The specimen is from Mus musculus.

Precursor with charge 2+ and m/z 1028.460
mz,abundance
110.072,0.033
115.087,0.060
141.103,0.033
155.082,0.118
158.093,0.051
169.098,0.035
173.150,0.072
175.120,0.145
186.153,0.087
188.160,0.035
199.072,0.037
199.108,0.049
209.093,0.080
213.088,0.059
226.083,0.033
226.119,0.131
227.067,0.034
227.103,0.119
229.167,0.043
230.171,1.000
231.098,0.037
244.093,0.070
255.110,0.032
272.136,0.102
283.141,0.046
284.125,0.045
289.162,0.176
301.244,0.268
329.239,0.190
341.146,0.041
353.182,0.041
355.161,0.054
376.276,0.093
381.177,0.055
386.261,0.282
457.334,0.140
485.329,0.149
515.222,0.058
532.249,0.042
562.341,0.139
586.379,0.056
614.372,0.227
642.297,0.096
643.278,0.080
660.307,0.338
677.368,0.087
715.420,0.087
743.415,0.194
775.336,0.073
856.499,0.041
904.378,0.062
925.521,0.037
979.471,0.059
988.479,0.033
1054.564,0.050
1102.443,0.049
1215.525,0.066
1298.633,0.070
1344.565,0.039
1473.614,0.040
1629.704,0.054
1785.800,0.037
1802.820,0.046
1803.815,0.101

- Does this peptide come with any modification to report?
  Yes, the peptide carries a TMT 6/10/11-plex tag on the N-terminus and phosphorylation on S7.

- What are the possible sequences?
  {"[TMT6plex]-VGVEELS[Phospho]EEDQNENR": "secure"}

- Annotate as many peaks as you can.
  158.09 -> y(1)-NH3, 175.12 -> y(1), 230.17 -> whole tag, 244.09 -> internal DQ, 272.14 -> y(2)-NH3, 289.16 -> y(2), 301.24 -> a(1), 329.24 -> b(1), 386.26 -> b(2), 457.33 -> a(3), 485.33 -> b(3), 515.22 -> y(4)-NH3, 532.25 -> y(4), 586.38 -> a(4), 614.37 -> b(4), 642.30 -> y(5)-H2O, 643.28 -> y(5)-NH3, 660.31 -> y(5), 715.42 -> a(5), 743.42 -> b(5), 775.34 -> y(6), 856.50 -> b(6), 904.38 -> y(7), 925.52 -> b(7)-H3PO4, 979.47 -> precursor-H3PO4²⁺, 1054.56 -> b(8)-H3PO4, 1102.44 -> y(9)-H3PO4, 1215.53 -> y(10)-H3PO4, 1298.63 -> b(10)-H3PO4, 1344.57 -> y(11)-H3PO4, 1473.61 -> y(12)-H3PO4, 1629.70 -> y(14)-H3PO4

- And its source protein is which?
  Sodium/hydrogen exchanger 7 (Slc9a7, Q8BLV3), residues 540 to 554.